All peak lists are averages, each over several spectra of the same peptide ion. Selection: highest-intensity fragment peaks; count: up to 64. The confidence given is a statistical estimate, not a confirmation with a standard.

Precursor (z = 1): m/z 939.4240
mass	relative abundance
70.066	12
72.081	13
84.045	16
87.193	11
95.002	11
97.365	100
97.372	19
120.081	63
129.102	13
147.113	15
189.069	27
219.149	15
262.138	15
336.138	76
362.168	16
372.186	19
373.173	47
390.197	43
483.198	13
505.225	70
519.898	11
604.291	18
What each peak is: b3 (336.138), y4 (505.225), Imm-F (120.081), y3 (390.197), b2 (189.069), y3-H2O (372.186), y5 (604.291), Imm-Q-NH3 (84.045), internal FVD (362.168), y2 (262.138), y1 (147.113), Imm-V (72.081), y1-H2O (129.102)
ID: GMFVDQDK
Est. probability: 0.99
Mods: none; Cleavages seen: 6 of 7; Residues whose order the peaks leave open: G1-M2

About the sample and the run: The sample analysed here came from Escherichia coli. Spectra were acquired by HCD fragmentation.